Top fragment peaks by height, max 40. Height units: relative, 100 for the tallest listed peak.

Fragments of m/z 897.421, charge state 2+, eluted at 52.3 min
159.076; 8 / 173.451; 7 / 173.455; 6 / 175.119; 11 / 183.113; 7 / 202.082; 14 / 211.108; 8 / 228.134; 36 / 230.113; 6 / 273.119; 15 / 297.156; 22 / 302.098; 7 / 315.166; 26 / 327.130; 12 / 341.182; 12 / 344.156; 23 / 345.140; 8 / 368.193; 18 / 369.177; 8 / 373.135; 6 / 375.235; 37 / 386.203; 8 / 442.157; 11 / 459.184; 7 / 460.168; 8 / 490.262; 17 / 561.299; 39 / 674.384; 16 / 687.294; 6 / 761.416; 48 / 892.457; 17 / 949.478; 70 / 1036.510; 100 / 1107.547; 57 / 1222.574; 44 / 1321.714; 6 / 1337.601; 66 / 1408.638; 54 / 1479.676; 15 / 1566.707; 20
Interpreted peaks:
175.119 → y1+ +R
375.235 → y3+ +SL
490.262 → y4+ +D
561.299 → y5+ +A
674.384 → y6+ +I
761.416 → y7+ +S
892.457 → y8+ +M
949.478 → y9+ +G
1036.510 → y10+ +S
1107.547 → y11+ +A
1222.574 → y12+ +D
1337.601 → y13+ +D
1408.638 → y14+ +A
1479.676 → y15+ +A
1566.707 → y16+ +S
228.134 → b2+ +IN
315.166 → b3+ +S
386.203 → b4+ +A
687.294 → b7+ +ADD
211.108 → b2-NH3+
297.156 → b3-H2O+
368.193 → b4-H2O+
369.177 → b4-NH3+
159.076 → int(SA)
202.082 → int(NS)
230.113 → int(SAA)
273.119 → int(NSA)
302.098 → int(ADD)
344.156 → int(NSAA)
345.140 → int(SAAD)
373.135 → int(AADD)
Interpretation: INSAADDASGMSIADSLR
Conf.: firm, 99%
Runners-up: none in contention
Mods: none; Elemental formula: C71H120N22O30S; Cleavages seen: 15 of 17; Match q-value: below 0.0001; Protein match: Flagellin (SMUL_3194, A0AA86AP01); Order taken from the database: I1-N2, S16-L17

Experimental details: The study's record names Sulfurospirillum multivorans and Sulfurospirillum cavolei NBRC 109482. Experimental condition: material: cells; extract: crude extract, short SDS gel cleanup. Protein digestion was performed with trypsin. Which instrument and fragmentation? Orbitrap Fusion and HCD.